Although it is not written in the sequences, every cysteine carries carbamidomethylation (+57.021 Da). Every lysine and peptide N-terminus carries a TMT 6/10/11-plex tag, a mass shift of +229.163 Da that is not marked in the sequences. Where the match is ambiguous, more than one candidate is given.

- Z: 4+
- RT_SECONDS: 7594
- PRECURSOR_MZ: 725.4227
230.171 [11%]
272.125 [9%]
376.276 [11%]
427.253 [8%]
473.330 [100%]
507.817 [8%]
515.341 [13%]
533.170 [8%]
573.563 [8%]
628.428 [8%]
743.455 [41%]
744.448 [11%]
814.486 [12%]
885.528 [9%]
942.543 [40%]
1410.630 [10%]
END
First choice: TALLDAAGVASLLSTAEAVVTEIPK
Reliability: high, 90%
Modified residues: only the fixed ones | Formula: C124[13C]8H226N28[15N]2O41 | Calculated monoisotopic mass: 2897.6731 Da | Precursor error: -3.9 ppm | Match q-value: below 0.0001 | Taxon: Danio rerio | Observed mass: 2897.662 Da
Annotation:
- 473.33: y2
- 743.46: b5
- 942.54: b8
- 515.34: b3
- 814.49: b6
- 376.28: y1
- 230.17: cleaved tag
- 885.53: b7
- 272.13: internal AEA
- 628.43: b4
- 507.82: y7^2+

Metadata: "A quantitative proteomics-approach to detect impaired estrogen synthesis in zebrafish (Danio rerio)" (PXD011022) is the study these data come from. Sample source (organism): Danio rerio. Sample conditions: material: testis; time: 21 days exposure. Proteolysis was carried out with trypsin. Tandem mass spectra were obtained on Q Exactive.